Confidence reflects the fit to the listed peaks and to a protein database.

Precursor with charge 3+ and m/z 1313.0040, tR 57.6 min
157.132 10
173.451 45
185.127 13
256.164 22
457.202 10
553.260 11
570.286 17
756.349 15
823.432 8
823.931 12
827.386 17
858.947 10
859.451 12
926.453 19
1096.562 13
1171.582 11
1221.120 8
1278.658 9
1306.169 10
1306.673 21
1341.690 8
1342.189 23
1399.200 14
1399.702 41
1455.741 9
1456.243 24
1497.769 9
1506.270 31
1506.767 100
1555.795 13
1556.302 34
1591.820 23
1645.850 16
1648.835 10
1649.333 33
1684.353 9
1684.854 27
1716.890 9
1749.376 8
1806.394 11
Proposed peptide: AIAANEADAVTLDAGLVYDAYLAPN(-nh3)NLKPVVAEFYGSK [very low, 20%]; else AIAANEADAVTLDAGLVYDAYLAPNN(-nh3)LKPVVAEFYGSK [very low, 20%]
Too few site-determining ions to place the modification firmly.
What each peak is for the leading candidate: y10 at 1096.562 | y15 at 1645.850 | y15++ at 823.432 | y16 at 1716.890 | y16++ at 858.947 | y21++ at 1171.582 | y22++ at 1221.120 | y24++ at 1306.169 | y25++ at 1341.690 | y26++ at 1399.200 | y27++ at 1455.741 | y28++ at 1506.270 | y29++ at 1555.795 | y31++ at 1648.835 | y32++ at 1684.353 | b2 at 185.127 | b3 at 256.164 | b6 at 570.286 | b8 at 756.349 | b9 at 827.386 | b10 at 926.453 | b6-NH3 at 553.260 | a2 at 157.132 | y15++ isotope at 823.931 | y16++ isotope at 859.451 | y24++ isotope at 1306.673 | y25++ isotope at 1342.189 | y26++ isotope at 1399.702 | y27++ isotope at 1456.243 | y28++ isotope at 1506.767 | y29++ isotope at 1556.302 | y31++ isotope at 1649.333 | y32++ isotope at 1684.854

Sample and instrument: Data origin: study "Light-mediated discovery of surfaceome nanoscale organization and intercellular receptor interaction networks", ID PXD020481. Sample conditions: organism: Homo sapiens; material: purified holo-transferrin coupled to thiorhodamine singlet oxygen generator; biocytin-hydrazide: none; method: nanoLC reversed phase C18, Orbitrap Fusion Lumos, data-dependent acquisition. Digestion: trypsin. Method used for fragmentation: HCD.